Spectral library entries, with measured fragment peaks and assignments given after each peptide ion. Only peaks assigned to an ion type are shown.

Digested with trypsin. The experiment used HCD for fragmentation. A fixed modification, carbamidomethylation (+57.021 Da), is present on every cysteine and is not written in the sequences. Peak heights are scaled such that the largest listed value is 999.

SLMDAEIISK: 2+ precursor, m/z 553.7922
173.129 / 999 "a2"; 906.458 / 311 "y8"; 201.123 / 261 "b2";
775.422 / 245 "y7"; 447.154 / 187 "int. MDAE"; 660.394 / 155 "y6";
316.115 / 150 "int. DAE"; 429.199 / 146 "int. DAEI"; 234.145 / 142 "y2";
347.229 / 142 "y3"; 460.313 / 84 "y4"; 314.172 / 75 "int. AEI";
147.112 / 75 "y1"; 247.074 / 58 "int. MD"; 589.362 / 21 "y5";
201.088 / 20 "int. AE"
Match confidence: 0.99